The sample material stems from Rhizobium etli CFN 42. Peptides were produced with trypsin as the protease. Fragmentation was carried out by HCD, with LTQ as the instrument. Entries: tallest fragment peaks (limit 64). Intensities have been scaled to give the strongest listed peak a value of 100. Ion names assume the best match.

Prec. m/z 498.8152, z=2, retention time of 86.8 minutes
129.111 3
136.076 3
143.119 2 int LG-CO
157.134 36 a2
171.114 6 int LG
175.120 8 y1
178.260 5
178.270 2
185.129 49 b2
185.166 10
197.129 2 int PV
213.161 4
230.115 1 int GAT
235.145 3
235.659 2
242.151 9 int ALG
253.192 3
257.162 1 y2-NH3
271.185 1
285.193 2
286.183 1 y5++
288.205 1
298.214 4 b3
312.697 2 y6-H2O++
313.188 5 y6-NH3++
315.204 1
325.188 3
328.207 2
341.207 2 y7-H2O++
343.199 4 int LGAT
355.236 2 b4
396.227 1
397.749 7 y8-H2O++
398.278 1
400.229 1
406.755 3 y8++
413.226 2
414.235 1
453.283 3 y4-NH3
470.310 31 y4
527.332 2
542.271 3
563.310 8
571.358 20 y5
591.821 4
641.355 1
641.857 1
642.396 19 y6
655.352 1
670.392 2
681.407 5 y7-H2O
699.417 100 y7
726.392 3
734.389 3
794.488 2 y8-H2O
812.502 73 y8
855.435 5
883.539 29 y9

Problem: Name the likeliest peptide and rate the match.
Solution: IALGATPVVR
Conf.: almost certain

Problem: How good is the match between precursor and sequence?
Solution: A theoretical m/z of 498.8137 puts the error at +3.1 ppm.

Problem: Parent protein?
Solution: Probable glycine betaine ABC transporter, substrate binding protein (RHE_CH00485, Q2KCY0), residues 56 to 65.

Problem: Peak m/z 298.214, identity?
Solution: What appears at m/z 298.214 is b3, namely the first 3 residues (IAL), charge 1+.

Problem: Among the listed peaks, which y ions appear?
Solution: y1, y4, y5, y6, y7, y8 and y9.